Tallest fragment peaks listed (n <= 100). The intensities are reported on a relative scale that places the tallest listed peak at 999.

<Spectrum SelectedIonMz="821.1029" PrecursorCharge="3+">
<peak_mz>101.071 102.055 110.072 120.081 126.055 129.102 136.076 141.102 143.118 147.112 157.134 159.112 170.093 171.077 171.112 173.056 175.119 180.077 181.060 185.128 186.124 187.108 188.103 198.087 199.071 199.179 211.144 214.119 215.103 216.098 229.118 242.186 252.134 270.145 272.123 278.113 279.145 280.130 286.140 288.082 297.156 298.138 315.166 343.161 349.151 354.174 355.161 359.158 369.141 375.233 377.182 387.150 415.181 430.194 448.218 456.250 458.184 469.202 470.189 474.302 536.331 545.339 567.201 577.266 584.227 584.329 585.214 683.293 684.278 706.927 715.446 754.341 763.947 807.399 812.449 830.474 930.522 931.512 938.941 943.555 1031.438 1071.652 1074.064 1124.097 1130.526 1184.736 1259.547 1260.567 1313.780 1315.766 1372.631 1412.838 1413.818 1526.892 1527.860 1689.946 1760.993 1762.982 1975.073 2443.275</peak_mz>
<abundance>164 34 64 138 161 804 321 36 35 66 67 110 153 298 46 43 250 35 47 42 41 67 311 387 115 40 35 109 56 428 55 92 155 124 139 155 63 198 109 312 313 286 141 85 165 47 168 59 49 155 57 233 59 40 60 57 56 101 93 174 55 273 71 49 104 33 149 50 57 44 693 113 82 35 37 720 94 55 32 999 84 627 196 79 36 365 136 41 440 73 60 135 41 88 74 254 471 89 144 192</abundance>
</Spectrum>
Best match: QSVGDDVAYNVELKIDGLAVSLR
Reliability: 99%
Other contenders: none close
Modified residues: none
Elemental formula: C107H177N29O37
Monoisotopic mass: 2460.2860 Da
Precursor mass error: +0.3 ppm
Explained intensity: 77%
Bonds covered: 18 of 22
Species: Bacillus subtilis
Neutral mass: 2460.287 Da
Order not shown by the fragments: Q1-S2, G4-D5, G17-L18, S21-L22
Peak annotations: 175.119: y1, 375.233: y3, 474.302: y4, 545.339: y5, 715.446: y7, 830.474: y8, 943.555: y9, 1071.652: y10, 536.331: y10++, 1184.736: y11, 1313.780: y12, 1412.838: y13, 706.927: y13++, 1526.892: y14, 763.947: y14++, 1689.946: y15, 1760.993: y16, 930.522: y17++, 1975.073: y18, 1074.064: y20++, 216.098: b2, 315.166: b3, 198.087: b2-H2O, 199.071: b2-NH3, 297.156: b3-H2O, 298.138: b3-NH3, 354.174: b4-H2O, 355.161: b4-NH3, 469.202: b5-H2O, 470.189: b5-NH3, 584.227: b6-H2O, 585.214: b6-NH3, 683.293: b7-H2O, 684.278: b7-NH3, 754.341: b8-H2O, 1031.438: b10-H2O, 1259.547: b12-H2O, 1372.631: b13-H2O, 101.071: a1, 188.103: a2, 143.118: int VA-CO, 157.134: int LA-CO, 159.112: int SV-CO, 171.112: int VA, 173.056: int GD, 185.128: int LA, 186.124: int NV-CO, 187.108: int SV, 214.119: int NV, 215.103: int DV, 229.118: int VE, 242.186: int LK, 272.123: int VGD, 278.113: int YN, 286.140: int DVA, 288.082: int GDD, 343.161: int NVE, 349.151: int AYN, 359.158: int SVGD, 377.182: int YNV, 387.150: int VGDD, 448.218: int VAYN, 102.055: immonium E, 136.076: immonium Y

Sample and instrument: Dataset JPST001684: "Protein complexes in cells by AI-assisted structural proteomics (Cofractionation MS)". In terms of species, the sample is from Bacillus subtilis subsp. subtilis str. 168. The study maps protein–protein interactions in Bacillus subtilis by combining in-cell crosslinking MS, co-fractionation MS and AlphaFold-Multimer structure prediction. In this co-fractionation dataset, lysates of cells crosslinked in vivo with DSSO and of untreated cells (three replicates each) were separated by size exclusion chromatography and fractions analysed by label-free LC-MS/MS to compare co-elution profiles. Sample conditions: strain: 168. Digested with trypsin. Measured on Q Exactive.